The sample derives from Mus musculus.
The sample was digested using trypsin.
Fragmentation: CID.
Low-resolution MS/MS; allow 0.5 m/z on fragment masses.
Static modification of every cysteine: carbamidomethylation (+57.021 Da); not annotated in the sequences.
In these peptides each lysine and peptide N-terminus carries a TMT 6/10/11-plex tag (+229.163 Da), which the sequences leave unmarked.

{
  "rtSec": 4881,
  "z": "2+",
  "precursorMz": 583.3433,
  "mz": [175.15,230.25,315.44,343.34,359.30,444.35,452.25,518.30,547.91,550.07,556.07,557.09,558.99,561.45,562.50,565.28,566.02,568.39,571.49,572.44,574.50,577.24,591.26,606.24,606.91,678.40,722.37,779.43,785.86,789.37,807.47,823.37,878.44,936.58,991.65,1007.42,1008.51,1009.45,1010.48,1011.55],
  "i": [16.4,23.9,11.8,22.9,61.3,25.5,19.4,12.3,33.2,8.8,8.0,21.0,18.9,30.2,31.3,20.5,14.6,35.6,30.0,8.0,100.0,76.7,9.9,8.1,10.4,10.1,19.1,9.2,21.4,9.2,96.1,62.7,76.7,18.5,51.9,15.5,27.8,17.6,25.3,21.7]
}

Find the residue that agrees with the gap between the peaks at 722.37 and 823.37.
Spacing 101.00 -> threonine (T), residue mass 101.05.

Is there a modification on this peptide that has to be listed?
No modification to report.

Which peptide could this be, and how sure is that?
1. LTFSEAIR	99%

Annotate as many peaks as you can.
175.15,y1
315.44,a1
343.34,b1
359.30,y3
444.35,b2
574.50,parent-H2O²⁺
591.26,b3
678.40,b4
722.37,y6
789.37,b5-H2O
807.47,b5
823.37,y7
878.44,b6
991.65,b7

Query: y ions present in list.
y1, y3, y6 and y7.

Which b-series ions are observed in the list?
b1, b2, b3, b4, b5, b6 and b7.

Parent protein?
Glutamate receptor 4 (Gria4, Q9Z2W8), residues 849 to 856.